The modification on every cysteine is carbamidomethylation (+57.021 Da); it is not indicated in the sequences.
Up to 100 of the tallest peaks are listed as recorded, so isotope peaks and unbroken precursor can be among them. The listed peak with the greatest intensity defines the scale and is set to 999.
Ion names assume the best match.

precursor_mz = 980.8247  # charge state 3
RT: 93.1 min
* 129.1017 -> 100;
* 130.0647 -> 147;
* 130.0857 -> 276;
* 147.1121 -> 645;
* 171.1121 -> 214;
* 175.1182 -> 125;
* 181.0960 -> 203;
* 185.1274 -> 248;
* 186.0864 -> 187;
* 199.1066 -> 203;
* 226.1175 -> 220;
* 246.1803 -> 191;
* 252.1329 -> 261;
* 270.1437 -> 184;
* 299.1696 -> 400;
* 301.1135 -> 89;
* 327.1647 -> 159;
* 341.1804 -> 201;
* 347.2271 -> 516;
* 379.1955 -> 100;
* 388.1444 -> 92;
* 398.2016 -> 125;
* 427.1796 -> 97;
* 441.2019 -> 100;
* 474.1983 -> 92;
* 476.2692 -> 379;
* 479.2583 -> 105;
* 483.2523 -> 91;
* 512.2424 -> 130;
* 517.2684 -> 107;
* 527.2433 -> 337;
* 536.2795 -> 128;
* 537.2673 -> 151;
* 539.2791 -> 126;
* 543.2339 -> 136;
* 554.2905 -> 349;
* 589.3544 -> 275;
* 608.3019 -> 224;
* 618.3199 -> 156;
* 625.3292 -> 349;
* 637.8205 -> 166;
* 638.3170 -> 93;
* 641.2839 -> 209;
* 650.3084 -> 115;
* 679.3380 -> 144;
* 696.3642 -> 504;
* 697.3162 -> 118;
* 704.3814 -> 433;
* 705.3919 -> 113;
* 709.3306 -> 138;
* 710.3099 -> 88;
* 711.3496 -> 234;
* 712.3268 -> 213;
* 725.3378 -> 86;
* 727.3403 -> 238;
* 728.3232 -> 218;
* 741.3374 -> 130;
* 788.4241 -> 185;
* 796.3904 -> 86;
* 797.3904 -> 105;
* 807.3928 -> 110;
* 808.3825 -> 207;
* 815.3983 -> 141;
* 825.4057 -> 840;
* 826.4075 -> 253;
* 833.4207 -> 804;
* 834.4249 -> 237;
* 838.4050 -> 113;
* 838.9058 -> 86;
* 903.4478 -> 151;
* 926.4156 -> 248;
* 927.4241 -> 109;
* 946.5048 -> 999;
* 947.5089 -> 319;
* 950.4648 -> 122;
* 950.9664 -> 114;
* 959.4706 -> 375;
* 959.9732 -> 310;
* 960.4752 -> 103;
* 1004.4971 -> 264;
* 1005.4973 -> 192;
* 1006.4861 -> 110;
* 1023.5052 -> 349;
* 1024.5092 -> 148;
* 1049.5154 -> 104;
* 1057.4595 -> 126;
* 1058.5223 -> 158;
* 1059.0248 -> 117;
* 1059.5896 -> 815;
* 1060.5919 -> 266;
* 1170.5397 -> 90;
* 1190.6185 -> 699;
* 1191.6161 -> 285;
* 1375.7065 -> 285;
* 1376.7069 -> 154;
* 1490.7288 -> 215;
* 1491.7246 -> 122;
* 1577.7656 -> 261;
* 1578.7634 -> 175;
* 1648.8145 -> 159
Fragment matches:
147.1121	y1
246.1803	y2
347.2271	y3
476.2692	y4
589.3544	y5
704.3814	y6
833.4207	y7
946.5048	y8
1059.5896	y9
1190.6185	y10
1375.7065	y12
1490.7288	y13
1577.7656	y14
1648.8145	y15
959.4706	y18^2
1058.5223	y20^2
185.1274	b2
299.1696	b3
483.2523	b5
554.2905	b6
625.3292	b7
696.3642	b8
825.4057	b9
1023.5052	b11
129.1017	y1-H2O
130.0857	y1-NH3
950.4648	y18-H2O^2
1049.5154	y20-H2O^2
379.1955	b4-NH3
536.2795	b6-H2O
537.2673	b6-NH3
608.3019	b7-NH3
679.3380	b8-NH3
807.3928	b9-H2O
808.3825	b9-NH3
1006.4861	b11-NH3
171.1121	int PT-CO
181.0960	int PT-H2O
186.0864	int AN
199.1066	int PT
252.1329	int PTA-H2O
270.1437	int PTA
301.1135	int DGQ
327.1647	int PSAA
341.1804	int PTAA
388.1444	int SDGQ
398.2016	int PSAAA
527.2433	int PSAAAE
539.2791	int PTPTAA
826.4075	b9 13C
834.4249	y7 13C
947.5089	y8 13C
950.9664	y18-H2O^2 13C
959.9732	y18^2 13C
960.4752	y18^2 13C2
1024.5092	b11 13C
1059.0248	y20^2 13C
1060.5919	y9 13C
1191.6161	y10 13C
1376.7069	y12 13C
1491.7246	y13 13C
1578.7634	y14 13C
Leading candidate: LANPSAAAEPTPTAASDGQMLLEDLETVK - confident
Formula: C125H206N32O47S; Calculated monoisotopic mass: 2939.4434 Da; Bond coverage: 22 of 28; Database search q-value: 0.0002; Organism: Marchantia polymorpha; Precursor neutral mass: 2939.452 Da; Stretches of unproven order: L1-A2, P4-S5, P10-T11, P12-A14, G18-Q19

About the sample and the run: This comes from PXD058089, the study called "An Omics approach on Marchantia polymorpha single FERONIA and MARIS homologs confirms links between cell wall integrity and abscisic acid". Origin (species): Marchantia polymorpha. Conditions of this sample: run type: fraction series; material: thallus with rhizoids; pooled conditions: Tak-1, Tak-2, Mpfer-1, Mpmri-1; extract: strong cation exchange fractionation; fraction: SCX fraction 5. Digested with trypsin. The instrument in this experiment was Q Exactive Plus; ions were fragmented by HCD.